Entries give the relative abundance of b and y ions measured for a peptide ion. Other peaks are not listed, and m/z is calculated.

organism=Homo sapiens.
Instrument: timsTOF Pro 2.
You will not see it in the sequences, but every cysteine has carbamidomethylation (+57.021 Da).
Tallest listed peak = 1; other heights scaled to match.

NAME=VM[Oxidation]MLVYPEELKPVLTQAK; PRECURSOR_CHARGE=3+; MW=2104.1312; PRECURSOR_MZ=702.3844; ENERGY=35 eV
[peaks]
247.111 <0.41>[b2]  346.208 <0.32>[y3]  378.152 <0.37>[b3]  442.782 <0.57>[y8++]  447.256 <0.32>[y4]  491.236 <0.21>[b4]
560.340 <0.26>[y5]  590.304 <0.03>[b5]  659.409 <0.28>[y6]  676.893 <0.38>[y12++]  753.367 <0.29>[b6]  756.461 <1.00>[y7]
758.424 <0.47>[y13++]  807.959 <0.19>[y14++]  864.501 <0.33>[y15++]  884.556 <0.31>[y8]  930.021 <0.15>[y16++]  1003.539 <0.28>[y17++]
1126.683 <0.19>[y10]  1352.778 <0.17>[y12]

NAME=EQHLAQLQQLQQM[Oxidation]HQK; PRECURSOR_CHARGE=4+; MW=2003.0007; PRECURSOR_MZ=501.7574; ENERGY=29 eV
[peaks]
275.171 <0.06>[y2]  354.177 <0.58>[b6++]  395.167 <0.69>[b3]  408.195 <0.48>[y6++]  412.230 <0.72>[y3]  464.737 <0.66>[y7++]
474.749 <0.71>[b8++]  508.251 <1.00>[b4]  528.766 <0.56>[y8++]  559.266 <0.50>[y4]  579.289 <0.79>[b5]  592.796 <0.48>[y9++]
649.338 <0.52>[y10++]  687.324 <0.28>[y5]  707.347 <0.45>[b6]  748.886 <0.51>[y12++]  805.428 <0.30>[y13++]  815.383 <0.30>[y6]
820.431 <0.34>[b7]  928.467 <0.24>[y7]  929.455 <0.23>[b15++]  1056.526 <0.22>[y8]

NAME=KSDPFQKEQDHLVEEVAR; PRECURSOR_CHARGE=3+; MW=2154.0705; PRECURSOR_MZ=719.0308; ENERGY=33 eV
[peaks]
246.156 <1.00>[y2]  345.224 <0.29>[y3]  474.267 <0.67>[y4]  662.828 <0.63>[y11++]  670.815 <0.97>[b11++]  702.378 <0.35>[y6]
703.341 <0.61>[b6]  815.462 <0.41>[y7]  912.966 <0.73>[y15++]  952.521 <0.33>[y8]  1013.995 <0.56>[y17++]

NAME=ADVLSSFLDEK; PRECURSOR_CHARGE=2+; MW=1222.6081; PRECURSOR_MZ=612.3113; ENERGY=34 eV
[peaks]
286.140 <0.35>[b3]  391.182 <0.56>[y3]  504.266 <0.60>[y4]  651.335 <0.46>[y5]  720.356 <1.00>[b7]  738.367 <0.39>[y6]
825.399 <0.89>[y7]  938.483 <0.48>[y8]  1037.551 <0.86>[y9]

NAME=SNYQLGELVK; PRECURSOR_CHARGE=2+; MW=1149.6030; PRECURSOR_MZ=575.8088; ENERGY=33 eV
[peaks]
246.181 <0.35>[y2]  359.265 <0.45>[y3]  365.146 <0.31>[b3]  488.308 <0.27>[y4]  493.204 <0.23>[b4]  545.329 <1.00>[y5]
606.288 <0.14>[b5]  658.413 <0.29>[y6]  786.472 <0.25>[y7]  792.352 <0.29>[b7]  949.535 <0.44>[y8]

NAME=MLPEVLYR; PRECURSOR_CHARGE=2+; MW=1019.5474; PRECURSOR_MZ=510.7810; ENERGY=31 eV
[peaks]
338.182 <0.51>[y2]  451.266 <0.45>[y3]  550.335 <0.55>[y4]  679.377 <0.71>[y5]  776.430 <1.00>[y6]  889.514 <0.48>[y7]